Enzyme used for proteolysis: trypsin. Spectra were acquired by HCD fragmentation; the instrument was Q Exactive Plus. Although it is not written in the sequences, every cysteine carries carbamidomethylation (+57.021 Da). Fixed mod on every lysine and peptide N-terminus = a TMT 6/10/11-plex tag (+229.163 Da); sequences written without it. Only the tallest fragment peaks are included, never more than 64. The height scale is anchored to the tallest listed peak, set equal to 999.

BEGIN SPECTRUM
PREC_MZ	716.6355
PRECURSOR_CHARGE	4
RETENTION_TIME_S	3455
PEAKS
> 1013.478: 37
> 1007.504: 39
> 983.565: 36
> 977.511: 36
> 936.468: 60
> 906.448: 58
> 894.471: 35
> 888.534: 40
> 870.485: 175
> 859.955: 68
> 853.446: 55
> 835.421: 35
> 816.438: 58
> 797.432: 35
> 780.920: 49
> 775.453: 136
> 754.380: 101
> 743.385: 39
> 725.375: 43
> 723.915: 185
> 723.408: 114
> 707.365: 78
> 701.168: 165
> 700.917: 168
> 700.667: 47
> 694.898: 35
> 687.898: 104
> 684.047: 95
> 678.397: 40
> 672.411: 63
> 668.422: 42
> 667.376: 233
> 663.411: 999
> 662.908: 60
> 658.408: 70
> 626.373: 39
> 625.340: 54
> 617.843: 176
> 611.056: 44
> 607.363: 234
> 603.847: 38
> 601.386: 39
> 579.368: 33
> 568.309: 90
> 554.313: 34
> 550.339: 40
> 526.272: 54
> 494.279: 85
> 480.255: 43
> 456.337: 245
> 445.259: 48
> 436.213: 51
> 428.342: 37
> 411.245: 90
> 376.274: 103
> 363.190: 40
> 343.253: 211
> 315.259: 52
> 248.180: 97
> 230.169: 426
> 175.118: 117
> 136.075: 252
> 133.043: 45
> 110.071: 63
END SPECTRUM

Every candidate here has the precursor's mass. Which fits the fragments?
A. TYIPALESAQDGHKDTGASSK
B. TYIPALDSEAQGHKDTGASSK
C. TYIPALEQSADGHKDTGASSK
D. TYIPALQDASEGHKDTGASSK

C, peptide TYIPALEQSADGHKDTGASSK. Per candidate, the matched b and y ions number 12 for A, 11 for B, 14 for C and 11 for D.

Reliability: 0.99
Explained peaks: 230.169 cleaved tag | 136.075 imm. Y | 607.363 b(3)+ | 723.915 y(10)++ isotope | 775.453 b(5)+ | 723.408 y(10)++ | 376.274 y(1)+ | 494.279 b(2)+ | 859.955 y(13)++ | 110.071 imm. H | 816.438 y(12)++ | 780.920 y(11)++ | 888.534 b(6)+ | 550.339 y(3)+ | 678.397 y(5)+ | 626.373 y(8)++ | 894.471 y(7)+ | 694.898 y(9)++ | 579.368 a(3)+